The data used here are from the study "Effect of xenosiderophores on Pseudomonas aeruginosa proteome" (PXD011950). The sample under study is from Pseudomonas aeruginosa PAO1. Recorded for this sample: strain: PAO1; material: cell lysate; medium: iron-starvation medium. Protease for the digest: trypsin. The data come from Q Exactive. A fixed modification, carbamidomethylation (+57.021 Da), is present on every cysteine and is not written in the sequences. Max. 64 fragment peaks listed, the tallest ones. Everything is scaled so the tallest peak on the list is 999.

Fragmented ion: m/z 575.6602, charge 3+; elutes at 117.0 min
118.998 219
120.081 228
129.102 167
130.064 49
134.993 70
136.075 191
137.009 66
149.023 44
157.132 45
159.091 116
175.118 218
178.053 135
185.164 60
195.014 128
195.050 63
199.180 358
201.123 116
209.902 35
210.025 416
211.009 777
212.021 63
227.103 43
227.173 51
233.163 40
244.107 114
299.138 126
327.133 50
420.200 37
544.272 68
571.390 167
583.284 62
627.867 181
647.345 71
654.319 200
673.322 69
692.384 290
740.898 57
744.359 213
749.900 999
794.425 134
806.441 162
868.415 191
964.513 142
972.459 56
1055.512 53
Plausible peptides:
#1 LLDEGRAGENVGILLR (0.90)
Formula: C74H129N23O24 | Calculated mass: 1723.9581 Da | Matched intensity: 37% | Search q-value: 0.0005 | From protein: Elongation factor Tu (tufA, P09591) | Species: Pseudomonas aeruginosa
Annotated peaks: y1 at 175.118, a2 at 199.180, b2 at 227.173, y5 at 571.390, y12²⁺ at 627.867, y13²⁺ at 692.384, y14-H2O²⁺ at 740.898, y14²⁺ at 749.900, b8-H2O at 794.425, y15²⁺ at 806.441, b10 at 1055.512